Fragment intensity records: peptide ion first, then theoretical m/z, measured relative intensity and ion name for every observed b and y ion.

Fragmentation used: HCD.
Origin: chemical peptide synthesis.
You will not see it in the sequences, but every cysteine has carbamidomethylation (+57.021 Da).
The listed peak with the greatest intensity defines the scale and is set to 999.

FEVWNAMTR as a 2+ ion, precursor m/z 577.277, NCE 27
175.119 34 y1
276.167 48 y2
277.118 999 b2
376.187 193 b3
389.687 34 y6^2+
407.207 105 y3
439.221 102 y7^2+
478.244 140 y4
562.266 42 b4
592.287 466 y5
676.309 10 b5
747.346 14 b6
778.366 881 y6
877.435 800 y7
1006.477 101 y8

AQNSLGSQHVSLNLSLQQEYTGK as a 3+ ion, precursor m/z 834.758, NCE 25
200.103 524 b2
305.182 146 y3
314.146 151 b3
468.245 131 y4
483.748 76 y8^2+
597.288 125 y5
668.834 91 b13^2+
725.376 169 b14^2+
825.434 102 b16^2+
853.405 294 y7
966.489 313 y8
966.495 313 y17^2+
995.005 563 y18^2+
1051.547 320 y19^2+
1053.521 469 y9
1095.063 271 y20^2+
1152.085 999 y21^2+
1166.605 131 y10
1280.648 136 y11
1393.732 69 y12
1480.764 218 y13

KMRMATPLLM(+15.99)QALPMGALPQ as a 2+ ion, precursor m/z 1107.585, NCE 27
147.076 57 y1
244.129 752 y2
357.213 101 y3
694.864 78 b12^2+
713.365 363 y7
751.406 155 b13^2+
826.449 47 y8
865.453 40 b15^2+
893.964 81 b16^2+
897.486 62 y9
929.482 392 b17^2+
978.017 26 y18^2+
986.024 999 b18^2+
1034.551 70 b19^2+
1189.625 38 b10
1317.684 37 b11
1388.721 37 b12
1501.805 331 b13
1857.957 39 b17
1971.041 210 b18

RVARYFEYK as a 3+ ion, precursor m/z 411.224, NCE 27
147.113 157 y1
242.161 31 b4^2+
310.176 215 y2
323.693 17 b5^2+
397.227 80 b6^2+
453.229 35 y6^2+
461.748 999 b7^2+
538.282 17 y8^2+
543.280 320 b8^2+
586.287 9 y4
905.452 13 y6
922.489 9 b7

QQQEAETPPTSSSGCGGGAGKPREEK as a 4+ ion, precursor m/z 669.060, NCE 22
257.124 7 b2
276.155 4 y2
385.183 10 b3
492.900 5 y15^3+
514.226 11 b4
521.911 6 y16^3+
585.263 16 b5
587.944 22 y18^3+
620.295 999 y19^3+
623.304 5 y12^2+
651.815 34 y13^2+
653.978 69 y20^3+
695.331 32 y14^2+
696.992 13 y21^3+
714.305 62 b6
720.671 8 y22^3+
738.847 35 y15^2+
763.685 8 y23^3+
782.363 50 y16^2+
806.371 4 y24^3+
815.353 193 b7
832.886 33 y17^2+
881.413 195 y18^2+
929.939 83 y19^2+
980.463 6 y20^2+

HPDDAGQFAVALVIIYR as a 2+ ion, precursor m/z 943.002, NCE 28
175.119 105 y1
235.119 999 b2
338.182 48 y2
350.146 50 b3
451.266 62 y3
465.173 101 b4
470.201 12 b9^2+
536.210 83 b5
555.254 19 b11^2+
564.350 104 y4
593.231 16 b6
611.796 14 b12^2+
661.330 25 b13^2+
663.419 58 y5
721.290 56 b7
776.503 65 y6
847.540 203 y7
868.358 54 b8
874.473 958 y16^2+
939.396 44 b9
946.608 151 y8
1017.646 213 y9
1038.464 61 b10
1109.501 19 b11
1164.714 193 y10
1292.772 20 y11
1321.654 23 b13
1349.794 124 y12
1420.831 90 y13
1535.858 120 y14
1650.885 331 y15
1747.938 54 y16

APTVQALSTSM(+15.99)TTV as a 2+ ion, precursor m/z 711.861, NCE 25
219.134 769 y2
270.145 112 b3
320.182 218 y3
369.213 181 b4
497.272 568 b5
554.249 142 y5
568.309 505 b6
681.393 999 b7
742.329 268 y7
768.425 236 b8
956.505 195 b10
1103.540 185 b11
1204.588 224 b12

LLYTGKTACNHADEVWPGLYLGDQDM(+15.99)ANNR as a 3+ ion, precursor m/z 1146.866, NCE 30
227.175 382 b2
621.277 178 y5
630.314 104 b11^2+
723.346 266 b13^2+
736.304 137 y6
787.867 648 b14^2+
790.362 875 y14^2+
837.401 941 b15^2+
864.363 187 y7
883.402 467 y15^2+
930.441 632 b16^2+
978.967 161 b17^2+
1036.411 608 y9
1064.020 174 b19^2+
1145.552 184 b20^2+
1149.495 423 y10
1312.559 445 y11
1382.098 130 y24^2+
1574.727 138 b14
1579.717 999 y14
1673.795 166 b15
1859.875 171 b16

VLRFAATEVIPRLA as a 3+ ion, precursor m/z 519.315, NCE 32
203.139 13 y2
213.160 33 b2
228.650 56 y4^2+
285.192 24 y5^2+
294.187 14 b5^2+
359.240 23 y3
369.261 21 b3
380.229 12 b7^2+
444.751 46 b8^2+
456.293 999 y4
569.377 312 y5
587.366 38 b5
658.404 134 b6
668.445 289 y6
672.393 15 y12^2+
677.404 14 b12^2+
728.935 18 y13^2+
759.451 83 b7
797.488 79 y7
888.494 426 b8
898.536 13 y8
987.562 195 b9
1100.646 13 b10

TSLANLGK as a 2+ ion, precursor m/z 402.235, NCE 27
147.113 201 y1
189.087 456 b2
204.134 133 y2
302.171 31 b3
308.195 102 y6^2+
317.218 110 y3
351.711 36 y7^2+
431.261 175 y4
502.298 782 y5
615.382 999 y6
657.357 23 b7
702.414 430 y7

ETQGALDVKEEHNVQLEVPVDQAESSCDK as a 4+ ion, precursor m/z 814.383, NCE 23
147.113 15 y1
231.098 12 b2
398.661 12 y7^2+
422.170 14 y3
462.690 8 y8^2+
487.215 12 b5
509.202 35 y4
596.234 82 y5
618.264 244 y11^2+
640.981 35 b17^3+
667.798 17 y12^2+
715.326 12 b7
725.277 126 y6
726.342 12 b13^2+
739.378 11 b20^3+
775.876 21 b14^2+
796.314 116 y7
814.394 999 b8
820.406 9 b22^3+
839.905 51 b15^2+
844.086 27 b23^3+
896.447 49 b16^2+
924.373 29 y8
942.489 11 b9
960.969 272 b17^2+
1010.503 304 b18^2+
1039.400 108 y9
1059.029 16 b19^2+
1108.563 26 b20^2+
1138.468 25 y10
1166.077 24 b21^2+
1230.106 13 b22^2+
1235.521 108 y11

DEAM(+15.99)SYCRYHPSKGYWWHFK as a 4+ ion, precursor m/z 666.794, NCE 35
147.113 574 y1
245.077 999 b2
294.181 505 y2
316.114 216 b3
402.203 24 y5^2+
431.240 287 y3
512.245 27 y7^2+
576.293 57 y8^2+
617.319 178 y4
619.809 42 y9^2+
668.335 309 y10^2+
734.676 132 y16^3+
783.688 58 y17^3+
803.399 105 y5
807.367 153 y18^3+
966.462 28 y6
1023.484 144 y7
1101.510 44 y16^2+
1151.578 24 y8

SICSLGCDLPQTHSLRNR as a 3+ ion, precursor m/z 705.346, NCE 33
175.119 238 y1
201.123 184 b2
361.154 94 b3
554.802 206 y9^2+
611.344 525 y10^2+
668.858 63 y11^2+
748.873 188 y12^2+
777.384 999 y13^2+
833.926 260 y14^2+
877.442 519 y15^2+
957.457 606 y16^2+

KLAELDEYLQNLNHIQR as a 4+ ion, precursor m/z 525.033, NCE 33
175.119 321 y1
221.637 12 b4^2+
242.186 67 b2
277.164 126 y4^2+
303.178 427 y2
313.223 124 b3
334.185 160 y5^2+
335.692 23 b6^2+
341.521 18 y8^3+
379.216 89 y9^3+
390.727 149 y6^2+
416.262 361 y3
433.570 28 y10^3+
442.266 402 b4
447.749 589 y7^2+
511.778 743 y8^2+
553.320 366 y4
555.350 308 b5
568.320 999 y9^2+
649.852 347 y10^2+
667.363 435 y5
670.377 493 b6
714.373 75 y11^2+
715.880 14 b12^2+
771.887 49 y12^2+
772.901 15 b13^2+
780.448 186 y6
799.420 559 b7
894.490 280 y7
962.483 235 b8
1022.549 94 y8
1075.567 26 b9
1135.633 12 y9